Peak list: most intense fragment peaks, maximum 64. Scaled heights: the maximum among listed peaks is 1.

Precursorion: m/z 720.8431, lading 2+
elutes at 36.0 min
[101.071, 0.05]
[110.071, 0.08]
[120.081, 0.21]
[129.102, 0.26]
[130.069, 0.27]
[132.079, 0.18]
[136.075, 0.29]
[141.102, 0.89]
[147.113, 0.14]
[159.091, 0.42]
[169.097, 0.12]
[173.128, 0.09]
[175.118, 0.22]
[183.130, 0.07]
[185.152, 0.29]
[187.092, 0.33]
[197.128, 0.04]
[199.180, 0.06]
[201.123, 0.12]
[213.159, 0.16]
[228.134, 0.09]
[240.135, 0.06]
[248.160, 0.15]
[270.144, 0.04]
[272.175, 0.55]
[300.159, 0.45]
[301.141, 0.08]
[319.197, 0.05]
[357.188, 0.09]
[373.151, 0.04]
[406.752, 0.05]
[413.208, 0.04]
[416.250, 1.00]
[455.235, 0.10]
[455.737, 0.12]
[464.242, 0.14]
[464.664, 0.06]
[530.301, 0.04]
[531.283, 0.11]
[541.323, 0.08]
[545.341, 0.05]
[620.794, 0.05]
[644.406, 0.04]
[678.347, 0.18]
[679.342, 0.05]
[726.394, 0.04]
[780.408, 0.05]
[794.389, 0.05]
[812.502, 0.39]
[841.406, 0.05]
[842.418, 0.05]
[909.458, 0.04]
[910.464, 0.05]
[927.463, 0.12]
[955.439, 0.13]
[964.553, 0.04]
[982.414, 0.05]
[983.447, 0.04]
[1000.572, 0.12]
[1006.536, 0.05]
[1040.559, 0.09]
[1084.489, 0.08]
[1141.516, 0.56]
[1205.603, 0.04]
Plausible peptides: {"LWGENYFDPATK": "very strong, 99%"}
Modifications: none; Molecular formula: C68H93N15O20; Error: -0.3 ppm; Bonds covered: 10 of 11; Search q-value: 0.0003; Precursor neutral mass: 1439.672 Da; Order not shown by the fragments: L1-W2
Ions assigned:
* 147.113 = y1 +K
* 248.160 = y2 +T
* 319.197 = y3 +A
* 416.250 = y4 +P
* 531.283 = y5 +D
* 678.347 = y6 +F
* 841.406 = y7 +Y
* 955.439 = y8 +N
* 1084.489 = y9 +E
* 1141.516 = y10 +G
* 357.188 = b3 +LWG
* 129.102 = y1-H2O
* 272.175 = a2
* 270.144 = internal-PAT
* 373.151 = internal-WGE
* 120.081 = F immonium
* 136.075 = Y immonium
* 159.091 = W immonium

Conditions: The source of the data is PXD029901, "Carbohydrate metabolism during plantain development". Derived from Musa AAB Group. Conditions of this sample: material: fruit pulp; extract: phenol extraction, ammonium acetate precipitation, tryptic digest. The peptides come from proteins digested with trypsin. The peptides were measured on Q Exactive.